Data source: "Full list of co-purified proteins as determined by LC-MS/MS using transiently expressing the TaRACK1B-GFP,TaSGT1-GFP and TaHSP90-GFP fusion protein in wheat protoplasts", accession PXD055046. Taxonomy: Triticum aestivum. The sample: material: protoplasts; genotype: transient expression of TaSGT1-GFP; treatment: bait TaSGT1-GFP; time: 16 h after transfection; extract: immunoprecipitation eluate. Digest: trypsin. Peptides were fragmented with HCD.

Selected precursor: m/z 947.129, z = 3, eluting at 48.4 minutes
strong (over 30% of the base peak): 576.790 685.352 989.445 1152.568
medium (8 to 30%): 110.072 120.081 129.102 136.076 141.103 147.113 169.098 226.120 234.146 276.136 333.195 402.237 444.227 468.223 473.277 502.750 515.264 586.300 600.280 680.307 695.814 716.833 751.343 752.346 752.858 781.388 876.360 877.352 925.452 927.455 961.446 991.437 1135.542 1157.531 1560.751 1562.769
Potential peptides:
  LHDAYM[+15.9949]EIPAFQAALPQNQPDAPSAK: 90%
Modified residues: oxidation on M6 | Chemical formula: C126H191N33O40S | Calculated monoisotopic mass: 2838.3647 Da | Bond coverage: 12 of 25
Annotation:
110.072,immonium H
120.081,immonium F
129.102,y1-18
136.076,immonium Y
141.103,internal PA-28
147.113,y1
169.098,internal PA
226.120,internal PQ
276.136,internal FQ
402.237,y4
444.227,internal PAFQ
468.223,internal PQNQ
473.277,y5
515.264,internal PAFQA
576.790,y11^2
586.300,internal PAFQAA
600.280,b5
685.352,y7
716.833,b12^2
752.346,b13^2
876.360,b7
927.455,y9
961.446,a8
989.445,b8
1135.542,y11-17
1152.568,y11
1157.531,b10